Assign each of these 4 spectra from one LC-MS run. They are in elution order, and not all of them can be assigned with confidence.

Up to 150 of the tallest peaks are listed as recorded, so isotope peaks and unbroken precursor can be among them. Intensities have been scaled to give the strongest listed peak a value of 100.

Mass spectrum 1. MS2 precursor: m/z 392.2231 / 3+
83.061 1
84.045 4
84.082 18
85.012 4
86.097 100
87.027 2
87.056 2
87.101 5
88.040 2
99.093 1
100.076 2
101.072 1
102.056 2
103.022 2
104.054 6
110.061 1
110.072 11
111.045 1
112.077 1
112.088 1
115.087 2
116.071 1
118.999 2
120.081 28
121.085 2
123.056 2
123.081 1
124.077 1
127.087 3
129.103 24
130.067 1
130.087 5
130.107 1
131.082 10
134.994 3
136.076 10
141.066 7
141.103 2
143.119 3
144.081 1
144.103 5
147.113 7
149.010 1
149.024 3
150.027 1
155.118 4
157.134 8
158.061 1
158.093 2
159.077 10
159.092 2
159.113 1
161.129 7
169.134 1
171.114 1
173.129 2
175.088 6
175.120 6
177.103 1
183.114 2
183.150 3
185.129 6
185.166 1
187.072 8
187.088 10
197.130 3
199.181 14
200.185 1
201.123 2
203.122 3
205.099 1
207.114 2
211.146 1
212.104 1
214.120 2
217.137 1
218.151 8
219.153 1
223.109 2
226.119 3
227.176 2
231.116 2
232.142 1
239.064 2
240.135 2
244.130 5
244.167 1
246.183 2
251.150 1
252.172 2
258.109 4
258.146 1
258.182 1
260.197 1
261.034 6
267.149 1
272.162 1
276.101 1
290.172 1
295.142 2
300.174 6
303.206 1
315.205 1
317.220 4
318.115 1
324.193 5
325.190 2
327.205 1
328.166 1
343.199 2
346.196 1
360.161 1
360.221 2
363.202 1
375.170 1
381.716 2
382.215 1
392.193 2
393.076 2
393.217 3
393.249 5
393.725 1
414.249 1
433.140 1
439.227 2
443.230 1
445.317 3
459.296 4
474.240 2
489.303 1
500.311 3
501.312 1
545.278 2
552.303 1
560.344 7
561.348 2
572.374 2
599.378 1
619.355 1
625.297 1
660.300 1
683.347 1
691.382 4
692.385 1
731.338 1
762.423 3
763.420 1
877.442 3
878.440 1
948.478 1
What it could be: not identified

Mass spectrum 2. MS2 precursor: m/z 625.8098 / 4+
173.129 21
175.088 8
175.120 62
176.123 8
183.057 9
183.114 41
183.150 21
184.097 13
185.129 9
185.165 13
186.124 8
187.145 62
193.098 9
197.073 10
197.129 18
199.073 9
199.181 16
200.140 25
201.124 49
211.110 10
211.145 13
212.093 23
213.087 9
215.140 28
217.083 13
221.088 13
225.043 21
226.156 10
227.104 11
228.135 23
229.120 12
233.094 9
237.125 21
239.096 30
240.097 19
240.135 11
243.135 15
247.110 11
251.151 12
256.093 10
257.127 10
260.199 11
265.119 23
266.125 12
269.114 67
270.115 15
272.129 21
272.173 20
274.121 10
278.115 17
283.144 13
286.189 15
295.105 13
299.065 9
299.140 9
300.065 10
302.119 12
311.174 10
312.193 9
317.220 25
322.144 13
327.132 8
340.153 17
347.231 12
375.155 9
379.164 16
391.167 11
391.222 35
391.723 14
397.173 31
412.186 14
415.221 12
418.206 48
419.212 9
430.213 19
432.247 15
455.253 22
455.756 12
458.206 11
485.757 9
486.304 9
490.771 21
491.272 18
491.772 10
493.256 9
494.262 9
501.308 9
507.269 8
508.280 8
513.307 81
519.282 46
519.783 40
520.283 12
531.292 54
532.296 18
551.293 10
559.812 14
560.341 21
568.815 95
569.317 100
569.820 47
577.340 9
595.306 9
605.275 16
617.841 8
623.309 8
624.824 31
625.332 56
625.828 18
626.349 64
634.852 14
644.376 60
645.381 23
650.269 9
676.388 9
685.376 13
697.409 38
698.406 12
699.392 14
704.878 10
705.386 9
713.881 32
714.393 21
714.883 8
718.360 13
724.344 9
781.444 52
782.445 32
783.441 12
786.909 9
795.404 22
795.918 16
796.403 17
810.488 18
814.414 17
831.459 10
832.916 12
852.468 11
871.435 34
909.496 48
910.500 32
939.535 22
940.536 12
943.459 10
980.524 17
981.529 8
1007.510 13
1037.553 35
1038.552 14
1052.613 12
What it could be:
1. ASMTYNLEYGTDTLEIHKDGIK picked at isotope +1	0.95
Formula: C109H171N27O38S; Theoretical neutral mass: 2498.1999 Da
Ions assigned: [(569.317, "y10-NH3++ 13C"), (568.815, "y10-NH3++"), (569.820, "y10-NH3++ 13C2"), (697.409, "y6"), (713.881, "y13++"), (317.220, "y3"), (939.535, "y8"), (795.404, "y14++"), (560.341, "y5"), (810.488, "y7"), (432.247, "y4"), (634.852, "y11++"), (685.376, "y12++"), (415.221, "y4-NH3"), (1052.613, "y9"), (940.536, "y8 13C"), (698.406, "y6 13C"), (391.167, "b4"), (260.199, "y2"), (704.878, "y13-H2O++"), (650.269, "b6-H2O"), (705.386, "y13-H2O++ 13C"), (786.909, "y14-NH3++"), (577.340, "y10++")]

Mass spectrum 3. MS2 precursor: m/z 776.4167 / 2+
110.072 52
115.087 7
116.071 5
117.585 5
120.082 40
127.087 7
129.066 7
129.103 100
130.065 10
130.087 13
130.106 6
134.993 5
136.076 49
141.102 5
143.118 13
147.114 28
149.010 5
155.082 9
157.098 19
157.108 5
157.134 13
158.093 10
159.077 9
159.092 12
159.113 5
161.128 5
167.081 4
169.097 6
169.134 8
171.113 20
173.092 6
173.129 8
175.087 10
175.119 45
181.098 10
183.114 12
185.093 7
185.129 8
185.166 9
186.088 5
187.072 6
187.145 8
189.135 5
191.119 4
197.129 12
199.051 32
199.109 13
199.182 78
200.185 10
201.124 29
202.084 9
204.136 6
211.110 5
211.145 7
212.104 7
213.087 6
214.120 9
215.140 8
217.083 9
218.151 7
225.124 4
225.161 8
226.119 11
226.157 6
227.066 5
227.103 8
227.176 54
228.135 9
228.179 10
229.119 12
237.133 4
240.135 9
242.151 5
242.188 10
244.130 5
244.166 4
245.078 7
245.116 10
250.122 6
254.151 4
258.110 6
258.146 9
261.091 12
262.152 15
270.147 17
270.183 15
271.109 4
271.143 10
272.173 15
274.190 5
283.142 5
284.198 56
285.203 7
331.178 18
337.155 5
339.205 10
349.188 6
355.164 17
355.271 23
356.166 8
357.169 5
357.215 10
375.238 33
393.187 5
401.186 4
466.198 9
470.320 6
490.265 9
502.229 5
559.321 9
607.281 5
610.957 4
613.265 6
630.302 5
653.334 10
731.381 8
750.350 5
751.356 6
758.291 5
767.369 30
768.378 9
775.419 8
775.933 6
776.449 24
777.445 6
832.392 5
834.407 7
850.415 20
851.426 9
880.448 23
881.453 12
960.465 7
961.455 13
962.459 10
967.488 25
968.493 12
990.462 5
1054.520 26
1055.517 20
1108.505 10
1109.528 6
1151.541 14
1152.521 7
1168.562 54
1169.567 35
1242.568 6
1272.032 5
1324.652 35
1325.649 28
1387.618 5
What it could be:
1. LLGVNSSLNYDISR picked at isotope +1	0.99
Formula: C67H111N19O23; Theoretical neutral mass: 1549.8100 Da
Ions assigned: [(199.182, "a2"), (284.198, "b3"), (227.176, "b2"), (1168.562, "y10"), (136.076, "Y immonium"), (175.119, "y1"), (1324.652, "y12"), (1169.567, "y10 13C"), (375.238, "y3"), (767.369, "y6"), (1325.649, "y12 13C"), (1054.520, "y9"), (967.488, "y8"), (880.448, "y7"), (1055.517, "y9 13C"), (262.152, "y2"), (270.183, "LGV internal"), (1151.541, "y10-NH3"), (881.453, "y7 13C"), (968.493, "y8 13C"), (228.179, "b2 13C"), (271.143, "GVN internal"), (200.185, "a2 13C"), (158.093, "y1-NH3"), (768.378, "y6 13C"), (490.265, "y4"), (285.203, "b3 13C"), (751.356, "y6-NH3 13C"), (750.350, "y6-NH3"), (157.108, "y1-H2O")]

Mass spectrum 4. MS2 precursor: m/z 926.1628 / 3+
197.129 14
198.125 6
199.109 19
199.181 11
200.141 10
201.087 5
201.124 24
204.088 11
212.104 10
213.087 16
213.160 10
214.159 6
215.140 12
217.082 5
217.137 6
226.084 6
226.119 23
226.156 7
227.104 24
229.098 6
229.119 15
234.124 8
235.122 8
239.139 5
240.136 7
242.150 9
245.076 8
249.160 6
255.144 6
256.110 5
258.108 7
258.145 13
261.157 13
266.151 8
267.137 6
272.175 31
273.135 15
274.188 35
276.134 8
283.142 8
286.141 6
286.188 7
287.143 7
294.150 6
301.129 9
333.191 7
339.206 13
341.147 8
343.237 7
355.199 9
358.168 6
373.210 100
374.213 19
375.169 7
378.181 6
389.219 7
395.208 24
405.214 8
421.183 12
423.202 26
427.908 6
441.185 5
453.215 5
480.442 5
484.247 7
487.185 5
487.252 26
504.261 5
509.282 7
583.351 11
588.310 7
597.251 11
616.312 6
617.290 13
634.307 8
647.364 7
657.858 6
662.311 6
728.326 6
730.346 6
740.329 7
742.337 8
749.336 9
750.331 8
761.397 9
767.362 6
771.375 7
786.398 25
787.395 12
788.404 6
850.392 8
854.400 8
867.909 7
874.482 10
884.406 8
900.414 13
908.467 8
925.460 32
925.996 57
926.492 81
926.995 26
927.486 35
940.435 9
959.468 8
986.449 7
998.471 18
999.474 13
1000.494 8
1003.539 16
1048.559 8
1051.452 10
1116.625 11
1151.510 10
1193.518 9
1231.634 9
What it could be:
1. GDLHPQIIIEDENGKISGLYPIPEK picked at isotope +1	0.85
2. GDLHPQIIIEDEN(+0.98)GKISGLYPIPEK	0.05
Formula: C125H199N31O40; Theoretical neutral mass: 2774.4491 Da
Ions assigned (top candidate): [(373.210, "y3"), (423.202, "b4"), (395.208, "a4"), (374.213, "y3 13C"), (1003.539, "y9"), (258.145, "a3"), (339.206, "PQI internal"), (1116.625, "b10"), (583.351, "y5"), (874.482, "b8"), (212.104, "b4++"), (761.397, "b7"), (355.199, "y3-H2O"), (1231.634, "b11"), (616.312, "b11++"), (286.141, "b3")]

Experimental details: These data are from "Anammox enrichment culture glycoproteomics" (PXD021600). The study's record names Candidatus Kuenenia stuttgartensis and Candidatus Brocadia sapporoensis. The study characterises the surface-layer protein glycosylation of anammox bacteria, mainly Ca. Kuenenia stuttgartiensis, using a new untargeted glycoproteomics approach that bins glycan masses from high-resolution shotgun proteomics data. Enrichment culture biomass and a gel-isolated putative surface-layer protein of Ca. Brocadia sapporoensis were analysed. The sample: material: enrichment culture biomass. Digested with trypsin. Tandem mass spectra were obtained on Q Exactive by means of HCD fragmentation.